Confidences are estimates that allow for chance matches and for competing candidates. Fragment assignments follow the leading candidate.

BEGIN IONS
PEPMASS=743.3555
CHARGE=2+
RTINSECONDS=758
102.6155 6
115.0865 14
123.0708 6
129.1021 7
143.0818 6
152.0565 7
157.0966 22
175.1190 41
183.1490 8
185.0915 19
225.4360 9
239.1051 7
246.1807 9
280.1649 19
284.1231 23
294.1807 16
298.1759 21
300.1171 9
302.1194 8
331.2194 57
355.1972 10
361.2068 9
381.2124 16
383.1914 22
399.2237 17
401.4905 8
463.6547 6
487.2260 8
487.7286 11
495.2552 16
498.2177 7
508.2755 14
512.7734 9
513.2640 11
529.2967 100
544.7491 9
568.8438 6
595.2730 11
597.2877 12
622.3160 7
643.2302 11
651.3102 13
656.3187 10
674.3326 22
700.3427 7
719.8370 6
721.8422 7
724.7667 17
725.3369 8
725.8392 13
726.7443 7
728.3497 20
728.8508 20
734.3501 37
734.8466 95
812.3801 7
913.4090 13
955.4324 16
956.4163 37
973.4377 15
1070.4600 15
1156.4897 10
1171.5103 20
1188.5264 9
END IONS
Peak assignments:
m/z 175.1190: y1
m/z 331.2194: y2
m/z 674.3326: y5
m/z 973.4377: y8
m/z 487.2260: y8++
m/z 1188.5264: y10
m/z 651.3102: y11++
m/z 185.0915: b2
m/z 298.1759: b3
m/z 399.2237: b4
m/z 513.2640: b5
m/z 812.3801: b8
m/z 656.3187: y5-H2O
m/z 955.4324: y8-H2O
m/z 956.4163: y8-NH3
m/z 1070.4600: y9-NH3
m/z 1171.5103: y10-NH3
m/z 280.1649: b3-H2O
m/z 381.2124: b4-H2O
m/z 495.2552: b5-H2O
m/z 157.0966: a2
m/z 734.3501: precursor-H2O++
m/z 734.8466: precursor-NH3++
m/z 300.1171: int. PSD
m/z 643.2302: int. PSDNND
Peptide: SPITNPSDNNDRR
Probability correct: 0.99
PTMs: none
Calculated monoisotopic mass: 1484.6968 Da
Precursor error: -0.2 ppm
Intensity explained: 53%
Backbone bonds with an ion: 7 of 12
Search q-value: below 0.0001

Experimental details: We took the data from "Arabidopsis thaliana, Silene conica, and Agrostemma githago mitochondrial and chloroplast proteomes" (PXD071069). Conditions of this sample: organism: Arabidopsis thaliana; strain: Col-0; material: purified chloroplasts from rosette leaves; time: about 9 weeks after sowing; medium: potting mix, short day (10 h light); extract: PreOmics iST lysis, S-trap tryptic digest. Protease used: trypsin. MS/MS on Q Exactive HF, fragmentation by HCD.